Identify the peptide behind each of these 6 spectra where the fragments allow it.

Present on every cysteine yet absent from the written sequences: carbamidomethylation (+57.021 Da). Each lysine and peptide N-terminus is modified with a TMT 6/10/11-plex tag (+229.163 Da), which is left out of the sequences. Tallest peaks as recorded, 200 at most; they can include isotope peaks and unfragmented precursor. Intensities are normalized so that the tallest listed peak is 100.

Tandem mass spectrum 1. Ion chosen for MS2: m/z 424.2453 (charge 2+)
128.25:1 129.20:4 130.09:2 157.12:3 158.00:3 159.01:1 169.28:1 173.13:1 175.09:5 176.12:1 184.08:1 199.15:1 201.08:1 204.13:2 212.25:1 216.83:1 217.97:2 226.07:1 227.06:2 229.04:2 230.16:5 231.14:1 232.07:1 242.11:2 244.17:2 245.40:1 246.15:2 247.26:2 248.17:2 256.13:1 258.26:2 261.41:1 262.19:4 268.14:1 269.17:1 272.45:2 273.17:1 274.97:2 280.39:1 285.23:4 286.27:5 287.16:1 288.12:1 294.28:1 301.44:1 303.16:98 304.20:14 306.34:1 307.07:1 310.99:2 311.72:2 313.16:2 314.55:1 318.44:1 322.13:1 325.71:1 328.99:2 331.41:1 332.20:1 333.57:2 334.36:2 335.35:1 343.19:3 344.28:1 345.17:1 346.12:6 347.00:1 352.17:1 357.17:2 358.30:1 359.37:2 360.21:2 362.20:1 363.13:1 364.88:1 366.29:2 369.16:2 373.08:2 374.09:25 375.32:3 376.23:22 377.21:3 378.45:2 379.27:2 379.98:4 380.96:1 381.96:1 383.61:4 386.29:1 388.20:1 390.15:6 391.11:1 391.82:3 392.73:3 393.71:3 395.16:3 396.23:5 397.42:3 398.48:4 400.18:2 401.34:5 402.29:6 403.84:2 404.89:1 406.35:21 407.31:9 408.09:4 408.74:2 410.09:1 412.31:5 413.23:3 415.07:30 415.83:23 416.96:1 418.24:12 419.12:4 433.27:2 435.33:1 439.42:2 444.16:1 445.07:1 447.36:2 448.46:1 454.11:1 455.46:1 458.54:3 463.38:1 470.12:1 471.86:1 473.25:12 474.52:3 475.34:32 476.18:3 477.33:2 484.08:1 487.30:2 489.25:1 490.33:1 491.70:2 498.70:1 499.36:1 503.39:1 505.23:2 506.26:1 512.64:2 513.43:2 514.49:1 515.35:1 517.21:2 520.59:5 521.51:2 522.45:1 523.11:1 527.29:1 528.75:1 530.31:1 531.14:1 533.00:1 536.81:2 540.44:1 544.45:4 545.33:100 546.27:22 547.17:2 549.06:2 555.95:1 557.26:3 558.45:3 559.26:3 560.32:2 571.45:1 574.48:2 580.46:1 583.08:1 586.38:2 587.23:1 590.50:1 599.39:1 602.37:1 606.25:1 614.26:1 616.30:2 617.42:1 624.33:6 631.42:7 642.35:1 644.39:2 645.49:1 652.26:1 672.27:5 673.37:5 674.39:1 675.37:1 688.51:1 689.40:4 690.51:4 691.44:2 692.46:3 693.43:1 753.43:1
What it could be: none found
Observed mass: 846.476 Da

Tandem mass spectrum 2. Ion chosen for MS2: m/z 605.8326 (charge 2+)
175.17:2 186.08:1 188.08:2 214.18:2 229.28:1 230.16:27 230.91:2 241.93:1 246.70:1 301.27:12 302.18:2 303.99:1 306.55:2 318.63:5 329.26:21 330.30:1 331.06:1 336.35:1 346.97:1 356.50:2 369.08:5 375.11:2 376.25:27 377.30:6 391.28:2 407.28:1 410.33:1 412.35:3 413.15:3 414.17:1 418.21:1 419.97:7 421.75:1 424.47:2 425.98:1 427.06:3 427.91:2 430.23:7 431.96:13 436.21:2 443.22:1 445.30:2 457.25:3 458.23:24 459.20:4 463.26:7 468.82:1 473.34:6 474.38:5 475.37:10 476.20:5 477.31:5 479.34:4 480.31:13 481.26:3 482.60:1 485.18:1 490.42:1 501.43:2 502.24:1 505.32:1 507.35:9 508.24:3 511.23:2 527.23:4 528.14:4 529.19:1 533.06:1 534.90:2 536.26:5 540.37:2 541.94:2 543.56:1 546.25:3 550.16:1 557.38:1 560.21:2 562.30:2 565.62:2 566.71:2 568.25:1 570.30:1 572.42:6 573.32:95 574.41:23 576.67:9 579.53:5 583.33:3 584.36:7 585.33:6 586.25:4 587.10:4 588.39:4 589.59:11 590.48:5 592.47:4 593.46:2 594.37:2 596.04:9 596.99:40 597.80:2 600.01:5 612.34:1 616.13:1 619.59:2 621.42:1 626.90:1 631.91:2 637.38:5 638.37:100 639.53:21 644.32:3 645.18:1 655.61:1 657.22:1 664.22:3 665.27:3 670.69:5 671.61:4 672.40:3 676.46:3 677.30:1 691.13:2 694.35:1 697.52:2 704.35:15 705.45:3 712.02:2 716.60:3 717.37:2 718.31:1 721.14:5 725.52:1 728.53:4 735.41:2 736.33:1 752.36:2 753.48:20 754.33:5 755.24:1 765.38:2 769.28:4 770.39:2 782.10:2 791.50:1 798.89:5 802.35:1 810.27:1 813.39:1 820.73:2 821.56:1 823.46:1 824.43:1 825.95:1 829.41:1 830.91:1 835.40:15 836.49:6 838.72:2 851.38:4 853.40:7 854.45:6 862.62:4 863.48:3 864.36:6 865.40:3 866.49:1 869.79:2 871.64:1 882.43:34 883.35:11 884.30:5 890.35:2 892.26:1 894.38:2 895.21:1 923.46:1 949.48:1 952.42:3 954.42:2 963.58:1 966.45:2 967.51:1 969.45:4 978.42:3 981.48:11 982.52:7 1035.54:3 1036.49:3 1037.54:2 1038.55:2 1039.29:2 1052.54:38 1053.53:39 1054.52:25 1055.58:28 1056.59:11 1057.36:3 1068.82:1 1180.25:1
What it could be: no reliable match
Observed mass: 1209.651 Da

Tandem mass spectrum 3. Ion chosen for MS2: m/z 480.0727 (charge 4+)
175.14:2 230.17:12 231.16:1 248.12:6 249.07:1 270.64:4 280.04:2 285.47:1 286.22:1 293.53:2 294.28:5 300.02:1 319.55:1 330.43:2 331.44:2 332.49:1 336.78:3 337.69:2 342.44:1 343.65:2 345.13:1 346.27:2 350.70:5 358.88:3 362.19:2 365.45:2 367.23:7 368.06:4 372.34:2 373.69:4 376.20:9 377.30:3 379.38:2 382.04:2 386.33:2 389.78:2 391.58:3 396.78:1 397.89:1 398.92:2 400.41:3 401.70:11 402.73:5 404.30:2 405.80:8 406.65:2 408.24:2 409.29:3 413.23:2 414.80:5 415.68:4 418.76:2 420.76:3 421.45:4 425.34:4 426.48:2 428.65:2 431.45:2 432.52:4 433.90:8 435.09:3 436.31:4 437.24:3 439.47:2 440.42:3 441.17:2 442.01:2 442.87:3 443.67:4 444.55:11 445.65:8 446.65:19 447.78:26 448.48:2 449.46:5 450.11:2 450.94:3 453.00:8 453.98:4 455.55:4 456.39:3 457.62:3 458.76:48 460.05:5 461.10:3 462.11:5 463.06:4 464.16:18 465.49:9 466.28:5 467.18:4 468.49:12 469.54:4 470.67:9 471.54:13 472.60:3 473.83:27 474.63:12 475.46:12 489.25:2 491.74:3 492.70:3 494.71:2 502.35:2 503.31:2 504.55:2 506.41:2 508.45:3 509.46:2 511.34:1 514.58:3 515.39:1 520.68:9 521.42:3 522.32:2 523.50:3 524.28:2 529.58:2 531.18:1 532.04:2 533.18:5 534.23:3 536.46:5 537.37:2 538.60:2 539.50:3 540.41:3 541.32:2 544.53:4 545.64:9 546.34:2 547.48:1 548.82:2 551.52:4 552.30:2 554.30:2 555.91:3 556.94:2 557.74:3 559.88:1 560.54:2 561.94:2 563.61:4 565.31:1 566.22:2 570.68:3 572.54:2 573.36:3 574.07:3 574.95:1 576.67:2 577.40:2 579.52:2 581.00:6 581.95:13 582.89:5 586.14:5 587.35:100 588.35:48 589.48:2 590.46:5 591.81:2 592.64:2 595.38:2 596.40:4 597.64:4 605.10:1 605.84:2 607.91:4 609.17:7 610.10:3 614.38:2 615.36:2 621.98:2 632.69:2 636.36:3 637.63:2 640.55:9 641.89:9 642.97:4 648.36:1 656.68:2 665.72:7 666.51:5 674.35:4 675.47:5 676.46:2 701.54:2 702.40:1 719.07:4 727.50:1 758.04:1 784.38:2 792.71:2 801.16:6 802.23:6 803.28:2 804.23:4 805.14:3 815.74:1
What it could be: no confident match
Observed mass: 1916.262 Da

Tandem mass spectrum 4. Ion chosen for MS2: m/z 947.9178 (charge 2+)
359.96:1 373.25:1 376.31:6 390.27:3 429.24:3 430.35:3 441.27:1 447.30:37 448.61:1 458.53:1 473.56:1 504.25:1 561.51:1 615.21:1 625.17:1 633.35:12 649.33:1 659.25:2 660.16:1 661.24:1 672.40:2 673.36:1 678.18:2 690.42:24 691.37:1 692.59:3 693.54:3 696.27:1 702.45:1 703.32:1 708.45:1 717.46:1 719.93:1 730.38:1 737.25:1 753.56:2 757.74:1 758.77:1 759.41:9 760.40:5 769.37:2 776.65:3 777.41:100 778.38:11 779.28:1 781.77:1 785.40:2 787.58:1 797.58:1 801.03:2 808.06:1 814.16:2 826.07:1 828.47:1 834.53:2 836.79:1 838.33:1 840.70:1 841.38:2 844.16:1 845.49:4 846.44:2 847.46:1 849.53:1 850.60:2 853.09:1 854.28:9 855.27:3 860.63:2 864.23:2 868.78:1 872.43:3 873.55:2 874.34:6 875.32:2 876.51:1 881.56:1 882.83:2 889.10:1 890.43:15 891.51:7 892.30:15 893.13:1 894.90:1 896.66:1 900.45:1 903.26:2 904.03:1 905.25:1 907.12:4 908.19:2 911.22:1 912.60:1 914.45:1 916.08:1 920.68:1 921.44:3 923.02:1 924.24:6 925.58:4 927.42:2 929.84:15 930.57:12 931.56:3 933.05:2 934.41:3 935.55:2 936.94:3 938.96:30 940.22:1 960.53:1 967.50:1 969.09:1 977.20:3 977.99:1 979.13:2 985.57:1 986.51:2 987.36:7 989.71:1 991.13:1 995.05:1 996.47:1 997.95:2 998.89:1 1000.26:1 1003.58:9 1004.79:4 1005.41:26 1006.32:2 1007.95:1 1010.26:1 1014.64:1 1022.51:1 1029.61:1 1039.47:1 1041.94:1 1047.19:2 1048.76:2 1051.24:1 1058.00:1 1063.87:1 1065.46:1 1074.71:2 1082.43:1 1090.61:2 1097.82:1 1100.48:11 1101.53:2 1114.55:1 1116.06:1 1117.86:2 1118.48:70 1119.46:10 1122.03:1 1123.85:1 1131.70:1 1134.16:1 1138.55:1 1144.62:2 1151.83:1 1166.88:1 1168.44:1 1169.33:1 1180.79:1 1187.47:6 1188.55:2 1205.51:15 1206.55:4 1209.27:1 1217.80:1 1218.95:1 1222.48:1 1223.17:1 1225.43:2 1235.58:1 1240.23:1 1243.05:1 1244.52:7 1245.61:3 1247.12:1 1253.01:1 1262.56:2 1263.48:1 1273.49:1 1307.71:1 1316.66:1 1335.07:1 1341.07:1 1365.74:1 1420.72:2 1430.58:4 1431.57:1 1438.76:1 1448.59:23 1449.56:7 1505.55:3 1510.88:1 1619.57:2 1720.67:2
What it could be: unassigned
Observed mass: 1893.821 Da

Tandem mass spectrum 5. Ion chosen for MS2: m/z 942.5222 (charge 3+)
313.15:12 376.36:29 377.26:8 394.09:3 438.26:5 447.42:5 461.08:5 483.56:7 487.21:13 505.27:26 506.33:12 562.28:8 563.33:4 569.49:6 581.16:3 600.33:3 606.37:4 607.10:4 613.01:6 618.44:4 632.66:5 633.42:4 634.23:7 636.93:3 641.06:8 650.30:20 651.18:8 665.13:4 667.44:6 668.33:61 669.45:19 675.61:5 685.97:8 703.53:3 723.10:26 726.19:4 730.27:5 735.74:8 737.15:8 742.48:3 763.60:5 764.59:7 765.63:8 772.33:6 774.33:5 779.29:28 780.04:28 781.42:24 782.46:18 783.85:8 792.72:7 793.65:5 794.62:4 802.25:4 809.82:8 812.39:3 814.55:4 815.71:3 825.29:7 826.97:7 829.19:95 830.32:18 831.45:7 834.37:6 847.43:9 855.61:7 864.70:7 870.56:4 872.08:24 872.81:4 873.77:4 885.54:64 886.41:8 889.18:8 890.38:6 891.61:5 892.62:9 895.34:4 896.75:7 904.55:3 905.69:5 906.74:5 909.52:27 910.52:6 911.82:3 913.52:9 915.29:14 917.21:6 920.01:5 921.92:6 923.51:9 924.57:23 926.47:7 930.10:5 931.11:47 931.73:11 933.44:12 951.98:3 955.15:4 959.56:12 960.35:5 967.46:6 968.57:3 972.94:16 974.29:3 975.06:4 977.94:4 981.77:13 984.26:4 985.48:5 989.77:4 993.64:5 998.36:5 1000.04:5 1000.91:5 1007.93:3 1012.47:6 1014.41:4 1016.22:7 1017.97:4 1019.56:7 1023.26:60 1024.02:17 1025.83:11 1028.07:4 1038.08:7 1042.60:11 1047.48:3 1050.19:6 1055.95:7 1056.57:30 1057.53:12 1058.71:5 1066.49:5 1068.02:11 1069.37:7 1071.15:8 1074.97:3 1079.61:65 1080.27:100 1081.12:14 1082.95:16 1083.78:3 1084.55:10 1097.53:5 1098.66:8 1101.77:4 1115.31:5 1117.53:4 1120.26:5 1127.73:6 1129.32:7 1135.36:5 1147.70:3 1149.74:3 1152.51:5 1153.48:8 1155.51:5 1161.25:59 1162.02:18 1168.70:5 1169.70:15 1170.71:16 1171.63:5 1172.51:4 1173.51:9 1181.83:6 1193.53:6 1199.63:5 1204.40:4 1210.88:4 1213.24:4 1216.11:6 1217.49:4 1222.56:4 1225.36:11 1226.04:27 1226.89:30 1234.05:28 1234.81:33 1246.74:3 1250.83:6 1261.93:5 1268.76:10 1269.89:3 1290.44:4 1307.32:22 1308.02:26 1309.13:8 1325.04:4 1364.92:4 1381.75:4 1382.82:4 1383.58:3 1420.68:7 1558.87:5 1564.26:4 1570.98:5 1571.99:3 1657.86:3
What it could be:
#1 VNHLYSDLSDALVIFQLYEK, fairly confident
Molecular formula: C126[13C]8H207N27[15N]2O37 | Monoisotopic mass: 2824.5417 Da | Explained intensity: 35% | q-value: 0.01 | Taxon: Homo sapiens | Observed mass: 2824.545 Da
Labelled peaks: 376.36 [y1+] | 377.26 [y1+ 13C] | 505.27 [y2+] | 562.28 [b3-H2O+] | 650.30 [y3-H2O+] | 651.18 [y3-H2O+ 13C] | 668.33 [y3+] | 669.45 [y3+ 13C] | 723.10 [b11++] | 779.29 [b12++] | 781.42 [y4+] | 829.19 [b13++] | 885.54 [b14++] | 909.52 [y5+] | 910.52 [y5+ 13C] | 1023.26 [b16++] | 1056.57 [y6+] | 1057.53 [y6+ 13C] | 1079.61 [b17++] | 1161.25 [b18++] | 1169.70 [y7+] | 1226.04 [b19++] | 1268.76 [y8+] | 1269.89 [y8+ 13C] | 1381.75 [y9+] | 1382.82 [y9+ 13C]

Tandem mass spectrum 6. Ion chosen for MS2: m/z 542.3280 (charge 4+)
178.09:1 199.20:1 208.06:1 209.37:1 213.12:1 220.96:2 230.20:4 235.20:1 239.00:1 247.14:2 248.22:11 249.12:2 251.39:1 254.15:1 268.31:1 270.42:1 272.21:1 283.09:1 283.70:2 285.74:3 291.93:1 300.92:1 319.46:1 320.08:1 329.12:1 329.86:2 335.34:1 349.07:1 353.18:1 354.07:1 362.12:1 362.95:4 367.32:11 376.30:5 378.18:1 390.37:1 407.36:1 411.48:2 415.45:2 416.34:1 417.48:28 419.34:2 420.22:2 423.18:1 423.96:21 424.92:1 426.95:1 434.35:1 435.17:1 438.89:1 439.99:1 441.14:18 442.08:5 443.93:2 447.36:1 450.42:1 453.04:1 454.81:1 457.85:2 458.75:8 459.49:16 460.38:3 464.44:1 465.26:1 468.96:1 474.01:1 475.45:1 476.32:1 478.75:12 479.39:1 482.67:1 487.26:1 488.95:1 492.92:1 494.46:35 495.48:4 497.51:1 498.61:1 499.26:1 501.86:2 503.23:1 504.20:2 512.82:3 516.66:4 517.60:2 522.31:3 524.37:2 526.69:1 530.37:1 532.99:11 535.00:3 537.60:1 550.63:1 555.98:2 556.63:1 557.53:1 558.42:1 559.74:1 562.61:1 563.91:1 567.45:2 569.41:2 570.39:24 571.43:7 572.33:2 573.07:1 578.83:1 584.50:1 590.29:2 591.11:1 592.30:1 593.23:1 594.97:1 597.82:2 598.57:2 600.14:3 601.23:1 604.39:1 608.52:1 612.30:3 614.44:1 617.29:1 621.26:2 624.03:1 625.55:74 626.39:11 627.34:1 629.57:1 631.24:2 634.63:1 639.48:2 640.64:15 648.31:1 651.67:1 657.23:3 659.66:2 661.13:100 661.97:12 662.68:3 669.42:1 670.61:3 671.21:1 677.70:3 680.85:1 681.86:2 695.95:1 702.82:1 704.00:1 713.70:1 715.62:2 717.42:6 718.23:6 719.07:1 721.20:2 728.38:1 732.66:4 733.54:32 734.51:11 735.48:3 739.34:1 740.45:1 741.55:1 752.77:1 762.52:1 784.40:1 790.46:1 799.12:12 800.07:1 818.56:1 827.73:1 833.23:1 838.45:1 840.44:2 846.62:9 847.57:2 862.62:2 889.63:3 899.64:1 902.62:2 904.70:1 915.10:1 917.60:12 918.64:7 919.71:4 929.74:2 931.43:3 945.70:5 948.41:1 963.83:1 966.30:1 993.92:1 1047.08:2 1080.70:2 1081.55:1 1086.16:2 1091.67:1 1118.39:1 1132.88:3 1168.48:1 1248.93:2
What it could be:
#1 VYLLENGACLAKK, doubtful
#2 VYLLENGACIAKK, doubtful
Observed mass: 2165.283 Da
Labelled peaks for the leading candidate: 367.32 [y2++] | 376.30 [y1+] | 459.49 [y4++] | 625.55 [b9++] | 717.42 [b11++] | 733.54 [y2+] | 734.51 [y2+ 13C] | 917.60 [y4+] | 918.64 [y4+ 13C]

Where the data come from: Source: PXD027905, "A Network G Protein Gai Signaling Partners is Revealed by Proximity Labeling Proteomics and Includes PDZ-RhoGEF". The material is from Homo sapiens. The protease used was trypsin. The spectra come from Orbitrap Fusion, and fragmentation was by CID. Fragments were measured at unit resolution, so match them within 0.5 m/z.